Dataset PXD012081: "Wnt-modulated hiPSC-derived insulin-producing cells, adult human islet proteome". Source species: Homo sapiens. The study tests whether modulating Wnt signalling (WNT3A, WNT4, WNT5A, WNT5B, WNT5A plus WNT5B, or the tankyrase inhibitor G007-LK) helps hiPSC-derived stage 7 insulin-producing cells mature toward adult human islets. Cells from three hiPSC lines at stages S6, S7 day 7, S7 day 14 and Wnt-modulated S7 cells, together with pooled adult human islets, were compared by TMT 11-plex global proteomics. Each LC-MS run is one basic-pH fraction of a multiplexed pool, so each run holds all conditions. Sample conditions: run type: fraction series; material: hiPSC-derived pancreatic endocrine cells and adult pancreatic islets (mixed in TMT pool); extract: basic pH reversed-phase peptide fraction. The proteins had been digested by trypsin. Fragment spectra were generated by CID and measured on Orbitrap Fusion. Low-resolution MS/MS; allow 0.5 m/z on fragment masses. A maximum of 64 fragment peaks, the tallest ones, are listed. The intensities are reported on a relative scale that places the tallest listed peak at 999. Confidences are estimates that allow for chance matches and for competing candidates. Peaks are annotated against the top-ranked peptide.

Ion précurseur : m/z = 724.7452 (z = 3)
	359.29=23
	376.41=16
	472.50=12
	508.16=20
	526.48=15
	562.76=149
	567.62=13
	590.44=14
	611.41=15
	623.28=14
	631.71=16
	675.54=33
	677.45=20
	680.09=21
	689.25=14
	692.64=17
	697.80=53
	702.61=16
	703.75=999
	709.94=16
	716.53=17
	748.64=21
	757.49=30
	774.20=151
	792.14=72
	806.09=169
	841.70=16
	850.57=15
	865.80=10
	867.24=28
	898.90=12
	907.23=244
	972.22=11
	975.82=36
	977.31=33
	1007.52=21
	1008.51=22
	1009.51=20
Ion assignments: 792.14 -> y12²⁺; 748.64 -> b11²⁺; 806.09 -> b12²⁺ +N[Deamidated]; 359.29 -> y1-NH3; 562.76 -> y3 or a3
Best candidate: [TMT6plex]-NM[Oxidation]VPQQALVIRN[Deamidated]GEK[TMT6plex]
Reliability: weak
Other contenders: none